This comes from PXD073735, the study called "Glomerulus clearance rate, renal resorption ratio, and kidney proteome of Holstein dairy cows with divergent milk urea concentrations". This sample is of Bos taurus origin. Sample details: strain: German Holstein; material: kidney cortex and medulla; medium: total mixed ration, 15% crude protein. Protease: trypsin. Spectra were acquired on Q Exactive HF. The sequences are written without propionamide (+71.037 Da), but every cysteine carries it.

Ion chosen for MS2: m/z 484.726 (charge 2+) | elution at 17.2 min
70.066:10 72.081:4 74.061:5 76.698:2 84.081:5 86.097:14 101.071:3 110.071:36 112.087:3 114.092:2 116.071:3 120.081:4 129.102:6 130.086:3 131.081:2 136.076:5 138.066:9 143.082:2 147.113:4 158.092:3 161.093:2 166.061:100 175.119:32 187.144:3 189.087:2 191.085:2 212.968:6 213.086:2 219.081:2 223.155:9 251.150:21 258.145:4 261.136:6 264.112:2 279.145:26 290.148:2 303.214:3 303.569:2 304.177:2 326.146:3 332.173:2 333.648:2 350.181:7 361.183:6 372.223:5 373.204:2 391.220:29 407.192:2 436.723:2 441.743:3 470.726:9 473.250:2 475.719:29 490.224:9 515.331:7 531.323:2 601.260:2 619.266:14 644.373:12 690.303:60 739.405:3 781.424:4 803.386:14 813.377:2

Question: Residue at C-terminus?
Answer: R = arginine.

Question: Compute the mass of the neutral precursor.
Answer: Mass (neutral) 967.437 Da, computed as (m/z − 1.00728) × 2.

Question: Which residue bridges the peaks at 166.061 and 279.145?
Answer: The spacing comes out at 113.084. That corresponds to leucine or isoleucine (L/I), residue mass 113.084.

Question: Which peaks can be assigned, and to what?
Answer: 175.119 is y1, 290.148 is y2, 361.183 is y3, 490.224 is y4, 619.266 is y5, 690.303 is y6, 803.386 is y7, 166.061 is b1, 279.145 is b2, 350.181 is b3, 158.092 is y1-NH3, 601.260 is y5-H2O, 261.136 is b2-H2O, 332.173 is b3-H2O, 138.066 is a1, 251.150 is a2, 475.719 is parent-H2O^2, 86.097 is L/I immonium, 110.071 is H immonium, 112.087 is R-NH3 immonium

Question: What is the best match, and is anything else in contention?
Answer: [+27.9949]-HIAEEADR
Confidence: 90%

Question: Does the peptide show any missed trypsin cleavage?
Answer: Missed cleavages: none.